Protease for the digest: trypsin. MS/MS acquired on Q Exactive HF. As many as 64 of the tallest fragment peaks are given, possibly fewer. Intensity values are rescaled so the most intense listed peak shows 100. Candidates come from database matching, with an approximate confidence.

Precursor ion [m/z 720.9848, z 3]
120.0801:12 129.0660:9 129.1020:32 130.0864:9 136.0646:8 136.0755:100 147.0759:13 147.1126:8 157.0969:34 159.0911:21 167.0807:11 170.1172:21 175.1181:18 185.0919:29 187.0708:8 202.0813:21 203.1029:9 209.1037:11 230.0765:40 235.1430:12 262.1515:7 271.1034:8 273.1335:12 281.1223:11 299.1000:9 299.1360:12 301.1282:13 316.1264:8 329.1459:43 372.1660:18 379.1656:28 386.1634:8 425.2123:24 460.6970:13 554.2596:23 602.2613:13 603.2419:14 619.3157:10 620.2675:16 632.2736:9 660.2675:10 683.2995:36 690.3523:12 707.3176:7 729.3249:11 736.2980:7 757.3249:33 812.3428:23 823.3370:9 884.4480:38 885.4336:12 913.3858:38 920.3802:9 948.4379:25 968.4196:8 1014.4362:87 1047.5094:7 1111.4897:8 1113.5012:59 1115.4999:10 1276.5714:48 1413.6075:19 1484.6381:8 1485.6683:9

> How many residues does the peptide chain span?
The peptide has 19 residues.

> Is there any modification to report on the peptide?
Negative.

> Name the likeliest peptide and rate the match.
1. GAPSNSYAHYVTTEEEYSR: 0.99

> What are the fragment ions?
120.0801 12 unassigned
129.0660 9 b2
129.1020 32 unassigned
130.0864 9 unassigned
136.0646 8 unassigned
136.0755 100 immonium Y
147.0759 13 unassigned
147.1126 8 unassigned
157.0969 34 int. PS-CO
159.0911 21 unassigned
167.0807 11 int. PS-H2O
170.1172 21 unassigned
175.1181 18 y1
185.0919 29 int. PS
187.0708 8 unassigned
202.0813 21 int. SN
203.1029 9 int. TT
209.1037 11 int. AH
230.0765 40 unassigned
235.1430 12 unassigned
262.1515 7 y2
271.1034 8 unassigned
273.1335 12 int. HY-CO
281.1223 11 int. PSN-H2O
299.1000 9 unassigned
299.1360 12 int. PSN
301.1282 13 int. HY
316.1264 8 unassigned
329.1459 43 unassigned
372.1660 18 int. YAH
379.1656 28 unassigned
386.1634 8 int. PSNS
425.2123 24 y3
460.6970 13 unassigned
554.2596 23 y4
602.2613 13 unassigned
603.2419 14 unassigned
619.3157 10 unassigned
620.2675 16 int. PSNSYA
632.2736 9 unassigned
660.2675 10 b7-NH3
683.2995 36 y5
690.3523 12 unassigned
707.3176 7 y11^2
729.3249 11 unassigned
736.2980 7 unassigned
757.3249 33 unassigned
812.3428 23 y6
823.3370 9 unassigned
884.4480 38 unassigned
885.4336 12 unassigned
913.3858 38 y7
920.3802 9 unassigned
948.4379 25 unassigned
968.4196 8 y16^2
1014.4362 87 y8
1047.5094 7 unassigned
1111.4897 8 unassigned
1113.5012 59 y9
1115.4999 10 unassigned
1276.5714 48 y10
1413.6075 19 y11
1484.6381 8 y12
1485.6683 9 unassigned

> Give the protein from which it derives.
Neutral ceramidase (AFUA_1G06470, Q4WJC4, Aspergillus fumigatus), residues 543 to 561.